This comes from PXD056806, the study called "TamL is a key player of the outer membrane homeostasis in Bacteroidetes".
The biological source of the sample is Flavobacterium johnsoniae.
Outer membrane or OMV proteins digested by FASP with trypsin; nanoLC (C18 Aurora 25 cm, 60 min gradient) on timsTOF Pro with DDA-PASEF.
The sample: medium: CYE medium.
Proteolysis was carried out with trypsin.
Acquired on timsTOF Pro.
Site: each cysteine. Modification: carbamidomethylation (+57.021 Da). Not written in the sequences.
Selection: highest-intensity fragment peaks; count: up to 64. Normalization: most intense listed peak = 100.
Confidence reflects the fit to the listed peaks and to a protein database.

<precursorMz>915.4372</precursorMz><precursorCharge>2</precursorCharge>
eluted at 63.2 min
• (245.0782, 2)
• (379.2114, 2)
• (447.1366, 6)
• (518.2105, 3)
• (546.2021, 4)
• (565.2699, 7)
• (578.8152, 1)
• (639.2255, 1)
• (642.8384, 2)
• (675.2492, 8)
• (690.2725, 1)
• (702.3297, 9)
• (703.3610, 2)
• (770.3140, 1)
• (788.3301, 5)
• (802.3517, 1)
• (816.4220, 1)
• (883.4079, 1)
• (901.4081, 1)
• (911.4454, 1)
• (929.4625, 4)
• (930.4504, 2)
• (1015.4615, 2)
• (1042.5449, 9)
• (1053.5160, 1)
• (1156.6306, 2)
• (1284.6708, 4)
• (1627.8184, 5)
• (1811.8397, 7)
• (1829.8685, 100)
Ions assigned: 379.21 [y(3)], 447.14 [b(4)], 518.21 [a(5)], 546.20 [b(5)], 565.27 [y(5)], 642.84 [y(11)^2], 675.25 [b(6)], 702.33 [y(6)], 770.31 [b(7)-H2O], 788.33 [b(7)], 883.41 [b(8)-H2O], 901.41 [b(8)], 911.45 [y(8)-H2O], 929.46 [y(8)], 1015.46 [b(9)], 1042.54 [y(9)], 1284.67 [y(11)], 1627.82 [y(14)], 1829.87 [precursor]
Sequences that fit:
* SDEDVEILNIHGEGFR (almost certain, 99%)
Modifications: none
Calculated monoisotopic mass: 1828.8592 Da
Precursor mass error: +0.4 ppm
Backbone bonds with an ion: 10 of 15
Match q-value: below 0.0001
Protein match: DNA-binding response regulator, OmpR family, contains REC and winged-helix (WHTH) domain (SAMN05444388_104116, A0A1M5MBT7)
Position in protein: 214-229
Measured neutral mass: 1828.860 Da